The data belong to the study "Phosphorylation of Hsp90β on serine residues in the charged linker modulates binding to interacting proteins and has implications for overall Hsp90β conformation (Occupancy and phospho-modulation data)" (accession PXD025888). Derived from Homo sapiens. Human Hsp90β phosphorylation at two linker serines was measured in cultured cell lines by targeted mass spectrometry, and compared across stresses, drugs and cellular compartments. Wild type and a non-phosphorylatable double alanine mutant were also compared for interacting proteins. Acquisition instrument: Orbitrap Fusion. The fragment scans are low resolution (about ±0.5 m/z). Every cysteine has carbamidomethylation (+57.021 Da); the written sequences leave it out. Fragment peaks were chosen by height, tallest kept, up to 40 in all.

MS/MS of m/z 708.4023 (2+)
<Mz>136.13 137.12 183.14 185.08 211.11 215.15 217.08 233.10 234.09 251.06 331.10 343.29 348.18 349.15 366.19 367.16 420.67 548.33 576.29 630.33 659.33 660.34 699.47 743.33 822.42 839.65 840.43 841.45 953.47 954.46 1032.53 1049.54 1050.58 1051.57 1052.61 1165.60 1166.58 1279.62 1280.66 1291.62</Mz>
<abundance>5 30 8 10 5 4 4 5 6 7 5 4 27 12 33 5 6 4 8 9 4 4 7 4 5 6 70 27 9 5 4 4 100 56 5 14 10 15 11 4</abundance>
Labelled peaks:
| m/z | ion |
|---|---|
| 1050.58 | y10 |
| 840.43 | y8 |
| 1051.57 | y10 isotope |
| 366.19 | b3 |
| 841.45 | y8 isotope |
| 348.18 | b3-18 |
| 1279.62 | y12 |
| 1165.60 | y11 |
| 1280.66 | y12 isotope |
| 185.08 | y1 |
| 1166.58 | y11 isotope |
| 630.33 | y6 |
| 953.47 | y9 |
| 576.29 | b5 |
| 699.47 | prec-18^2+ |
| 251.06 | b2 |
| 234.09 | b2-17 |
| 420.67 | y8^2+ |
| 233.10 | b2-18 |
| 822.42 | y8-18 |
| 954.46 | y9 isotope |
| 367.16 | b3 isotope |
| 548.33 | a5 |
| 1032.53 | y10-18 |
| 743.33 | y7 |
| 343.29 | y3 |
Match: K[+8.0142]NDPLPISTVGTR[+10.0083]
Posterior probability: 99%
Monoisotopic mass: 1414.7899 Da; Precursor error: +0.1 ppm; Intensity explained: 82%; Cleavages seen: 9 of 12; Taxon: Homo sapiens; Neutral mass: 1414.790 Da